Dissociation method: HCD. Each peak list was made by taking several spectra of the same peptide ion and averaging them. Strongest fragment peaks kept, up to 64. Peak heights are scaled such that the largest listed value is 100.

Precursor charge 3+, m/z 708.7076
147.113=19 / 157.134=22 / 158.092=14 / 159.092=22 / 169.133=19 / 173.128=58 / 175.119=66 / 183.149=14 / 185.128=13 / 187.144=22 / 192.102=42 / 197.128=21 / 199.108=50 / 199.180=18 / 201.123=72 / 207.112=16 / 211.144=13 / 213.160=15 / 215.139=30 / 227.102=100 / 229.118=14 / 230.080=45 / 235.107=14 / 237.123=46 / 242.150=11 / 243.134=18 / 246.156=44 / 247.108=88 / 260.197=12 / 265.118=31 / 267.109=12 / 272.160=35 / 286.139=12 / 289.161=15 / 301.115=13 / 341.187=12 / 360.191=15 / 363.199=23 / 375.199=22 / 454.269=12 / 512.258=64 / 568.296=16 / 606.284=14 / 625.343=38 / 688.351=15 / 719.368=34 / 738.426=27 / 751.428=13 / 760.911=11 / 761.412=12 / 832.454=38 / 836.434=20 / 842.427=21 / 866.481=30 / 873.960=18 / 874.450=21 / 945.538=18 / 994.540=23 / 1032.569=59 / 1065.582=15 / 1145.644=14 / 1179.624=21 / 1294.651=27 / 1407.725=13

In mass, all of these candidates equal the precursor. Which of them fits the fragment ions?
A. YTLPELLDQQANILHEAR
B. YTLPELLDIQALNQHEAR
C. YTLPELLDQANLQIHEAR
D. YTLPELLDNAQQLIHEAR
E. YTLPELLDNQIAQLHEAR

YTLPELLDNAQQLIHEAR (D). Series b and y, matched ions: 12 for A, 10 for B, 12 for C, 15 for D and 12 for E.

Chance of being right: 0.99
Fragment annotation: 175.119 y1+ +R | 246.156 y2+ +A | 375.199 y3+ +E | 512.258 y4+ +H | 625.343 y5+ +I | 738.426 y6+ +L | 866.481 y7+ +Q | 994.540 y8+ +Q | 1065.582 y9+ +A | 1179.624 y10+ +N | 1294.651 y11+ +D | 1407.725 y12+ +L | 760.911 y13++ +L | 873.960 y15++ +PE | 265.118 b2+ +YT | 158.092 y1-NH3+ | 247.108 b2-H2O+ | 360.191 b3-H2O+ | 237.123 a2+ | 301.115 int. DNA | 568.296 int. PELLD | 761.412 y13++ iso1 | 874.450 y15++ iso1